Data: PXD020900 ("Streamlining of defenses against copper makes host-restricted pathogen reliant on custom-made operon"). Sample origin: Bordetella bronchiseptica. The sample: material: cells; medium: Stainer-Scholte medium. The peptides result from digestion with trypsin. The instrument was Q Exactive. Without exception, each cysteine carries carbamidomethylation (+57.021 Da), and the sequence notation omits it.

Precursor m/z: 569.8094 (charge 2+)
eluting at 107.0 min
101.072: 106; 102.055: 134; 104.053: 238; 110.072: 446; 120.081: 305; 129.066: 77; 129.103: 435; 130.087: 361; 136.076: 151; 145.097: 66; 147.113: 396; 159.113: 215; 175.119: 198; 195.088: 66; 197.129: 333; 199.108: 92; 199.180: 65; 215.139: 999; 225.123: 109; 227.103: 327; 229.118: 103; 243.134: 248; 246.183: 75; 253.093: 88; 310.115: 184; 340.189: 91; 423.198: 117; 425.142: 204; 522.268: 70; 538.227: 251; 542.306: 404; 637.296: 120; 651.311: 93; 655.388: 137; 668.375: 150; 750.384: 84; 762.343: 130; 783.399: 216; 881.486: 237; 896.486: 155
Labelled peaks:
mz,ion
147.113,y(1) +K
246.183,y(2) +V
668.375,y(6)
783.399,y(7) +D
896.486,y(8) +L
243.134,b(2) +EL
129.103,y(1)-18
130.087,y(1)-17
225.123,b(2)-18
762.343,b(7)-18
102.055,a(1)
215.139,a(2)
195.088,int(GH)
229.118,int(LD)
253.093,int(HD)
310.115,int(DGH)
423.198,int(LDGH)
425.142,int(DGHD)
110.072,imm(H)
First choice: ELLDGHDLVK
Conf.: 99%
Mods: none; Theoretical neutral mass: 1137.6030 Da; Precursor mass error: +1.1 ppm; Protein: Thiazole synthase (thiG, Q7WF21); Residues: 94-103; Protein's organism: Bordetella bronchiseptica; Order not shown by the fragments: E1-L2, G5-L8